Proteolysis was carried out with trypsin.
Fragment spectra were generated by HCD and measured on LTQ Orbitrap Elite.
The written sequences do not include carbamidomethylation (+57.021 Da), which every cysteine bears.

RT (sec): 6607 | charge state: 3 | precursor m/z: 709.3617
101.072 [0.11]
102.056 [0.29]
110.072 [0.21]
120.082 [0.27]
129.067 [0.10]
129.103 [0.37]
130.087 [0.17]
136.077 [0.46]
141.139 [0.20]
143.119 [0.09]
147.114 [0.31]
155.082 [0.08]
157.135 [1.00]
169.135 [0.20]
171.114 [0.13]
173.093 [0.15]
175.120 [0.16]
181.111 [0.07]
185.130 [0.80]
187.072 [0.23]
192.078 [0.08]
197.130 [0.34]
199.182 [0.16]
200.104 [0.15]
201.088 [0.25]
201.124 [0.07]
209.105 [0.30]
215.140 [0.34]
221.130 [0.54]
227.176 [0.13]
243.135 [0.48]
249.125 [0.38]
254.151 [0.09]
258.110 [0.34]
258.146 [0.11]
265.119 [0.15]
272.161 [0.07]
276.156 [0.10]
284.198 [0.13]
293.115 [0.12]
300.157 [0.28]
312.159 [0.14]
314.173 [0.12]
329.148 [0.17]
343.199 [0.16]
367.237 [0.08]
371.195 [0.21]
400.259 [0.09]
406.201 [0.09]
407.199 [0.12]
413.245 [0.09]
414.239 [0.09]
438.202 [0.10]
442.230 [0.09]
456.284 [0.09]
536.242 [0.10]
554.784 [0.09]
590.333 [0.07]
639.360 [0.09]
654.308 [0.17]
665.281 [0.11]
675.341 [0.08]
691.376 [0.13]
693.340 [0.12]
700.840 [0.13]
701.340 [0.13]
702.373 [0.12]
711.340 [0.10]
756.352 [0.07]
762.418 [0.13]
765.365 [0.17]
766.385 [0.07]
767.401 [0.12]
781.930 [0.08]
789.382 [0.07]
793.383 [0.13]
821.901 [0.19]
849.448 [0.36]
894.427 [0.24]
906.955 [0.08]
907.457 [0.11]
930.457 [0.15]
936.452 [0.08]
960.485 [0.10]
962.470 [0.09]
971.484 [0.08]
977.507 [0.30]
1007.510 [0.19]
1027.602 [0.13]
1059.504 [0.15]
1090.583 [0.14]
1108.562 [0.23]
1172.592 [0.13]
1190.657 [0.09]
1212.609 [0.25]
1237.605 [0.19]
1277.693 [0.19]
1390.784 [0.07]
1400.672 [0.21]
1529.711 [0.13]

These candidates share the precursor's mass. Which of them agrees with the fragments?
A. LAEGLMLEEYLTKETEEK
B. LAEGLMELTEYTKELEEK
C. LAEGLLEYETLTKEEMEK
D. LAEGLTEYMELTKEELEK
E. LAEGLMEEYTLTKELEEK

The peptide is LAEGLLEYETLTKEEMEK (C).

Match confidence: 99%
Ions assigned: 102.056 is Imm-E; 129.103 is y1-H2O; 130.087 is y1-NH3; 136.077 is Imm-Y; 147.114 is y1; 157.135 is a2; 185.130 is b2; 258.110 is int(AEG); 258.146 is y2-H2O; 276.156 is y2; 284.198 is int(GLL); 300.157 is int(EGL); 314.173 is b3; 343.199 is a4; 371.195 is b4; 406.201 is int(LEY); 407.199 is y3; 413.245 is int(EGLL); 536.242 is y4; 554.784 is y9²⁺; 665.281 is y5; 700.840 is y11²⁺; 701.340 is y11²⁺ M+1; 756.352 is y12-H2O²⁺; 765.365 is y12²⁺; 793.383 is y6; 821.901 is y13²⁺; 894.427 is y7; 906.955 is y15²⁺; 907.457 is y15²⁺ M+1; 962.470 is y16-H2O²⁺; 971.484 is y16²⁺; 1007.510 is y8; 1108.562 is y9; 1237.605 is y10; 1400.672 is y11; 1529.711 is y12